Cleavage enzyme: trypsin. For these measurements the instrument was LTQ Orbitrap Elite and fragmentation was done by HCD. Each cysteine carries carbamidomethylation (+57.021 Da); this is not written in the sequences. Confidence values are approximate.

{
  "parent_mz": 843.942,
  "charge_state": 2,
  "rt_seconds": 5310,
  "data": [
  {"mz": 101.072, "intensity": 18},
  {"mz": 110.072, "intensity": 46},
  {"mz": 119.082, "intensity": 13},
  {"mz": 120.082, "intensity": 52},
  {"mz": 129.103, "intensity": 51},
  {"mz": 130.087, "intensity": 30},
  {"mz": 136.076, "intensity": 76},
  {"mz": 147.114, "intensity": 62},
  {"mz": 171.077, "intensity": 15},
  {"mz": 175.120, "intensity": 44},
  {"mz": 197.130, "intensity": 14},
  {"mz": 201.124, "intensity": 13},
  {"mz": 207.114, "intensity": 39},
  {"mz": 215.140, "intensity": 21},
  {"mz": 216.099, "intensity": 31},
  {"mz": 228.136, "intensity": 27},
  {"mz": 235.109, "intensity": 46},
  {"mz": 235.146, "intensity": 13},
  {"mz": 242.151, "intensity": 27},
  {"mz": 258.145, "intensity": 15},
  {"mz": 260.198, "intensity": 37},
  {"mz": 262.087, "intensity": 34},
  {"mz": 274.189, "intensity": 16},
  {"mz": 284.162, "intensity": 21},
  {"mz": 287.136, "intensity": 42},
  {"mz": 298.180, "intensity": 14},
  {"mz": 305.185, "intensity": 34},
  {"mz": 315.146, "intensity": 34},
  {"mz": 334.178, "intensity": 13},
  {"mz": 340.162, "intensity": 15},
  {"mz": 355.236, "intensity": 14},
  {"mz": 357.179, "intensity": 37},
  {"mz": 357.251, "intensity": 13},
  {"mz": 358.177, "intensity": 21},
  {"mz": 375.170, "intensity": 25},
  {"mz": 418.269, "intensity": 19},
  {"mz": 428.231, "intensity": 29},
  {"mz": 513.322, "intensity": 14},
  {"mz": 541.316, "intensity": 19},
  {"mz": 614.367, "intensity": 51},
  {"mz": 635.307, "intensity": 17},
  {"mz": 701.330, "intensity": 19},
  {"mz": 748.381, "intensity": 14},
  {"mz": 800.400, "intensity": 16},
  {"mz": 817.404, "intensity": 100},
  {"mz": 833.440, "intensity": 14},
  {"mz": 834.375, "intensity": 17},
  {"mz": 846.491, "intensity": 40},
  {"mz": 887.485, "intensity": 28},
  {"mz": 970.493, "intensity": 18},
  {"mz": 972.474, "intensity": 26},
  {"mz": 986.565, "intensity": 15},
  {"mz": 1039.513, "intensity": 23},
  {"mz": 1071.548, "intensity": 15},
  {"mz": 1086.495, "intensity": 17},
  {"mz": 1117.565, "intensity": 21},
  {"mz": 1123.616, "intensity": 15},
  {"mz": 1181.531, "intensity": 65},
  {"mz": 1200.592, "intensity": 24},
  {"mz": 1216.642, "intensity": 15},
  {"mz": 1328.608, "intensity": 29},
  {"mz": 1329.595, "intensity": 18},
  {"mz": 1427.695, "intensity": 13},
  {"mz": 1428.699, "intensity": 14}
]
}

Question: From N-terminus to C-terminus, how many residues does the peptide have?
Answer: 15 residues long.

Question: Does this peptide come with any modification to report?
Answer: The answer is no.

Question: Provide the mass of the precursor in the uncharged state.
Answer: Neutral mass = 2 × (m/z − 1.00728) = 1685.869 Da.

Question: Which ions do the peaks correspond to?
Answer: 110.072 -> immonium H; 120.082 -> immonium F; 129.103 -> y(1)-H2O+; 130.087 -> y(1)-NH3+; 147.114 -> y(1)+; 207.114 -> a(2)+; 235.109 -> b(2)+; 260.198 -> y(2)+; 334.178 -> b(3)+; 357.179 -> int(NIE); 701.330 -> b(6)+; 800.400 -> b(7)+; 887.485 -> y(8)+; 986.565 -> y(9)+; 1086.495 -> b(10)+; 1123.616 -> y(10)+; 1328.608 -> b(12)+; 1427.695 -> b(13)+; 1428.699 -> b(13)+ isotope

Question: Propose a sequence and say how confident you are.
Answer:
* SFVTEHVGDNIEVLK, secure

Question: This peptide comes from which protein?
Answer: DnaJ homolog 1, mitochondrial (MDJ1, A0A1D8PNQ8), residues 175 to 189.

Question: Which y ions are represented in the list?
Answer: y1, y2, y8, y9 and y10.

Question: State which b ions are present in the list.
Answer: b2, b3, b6, b7, b10, b12 and b13.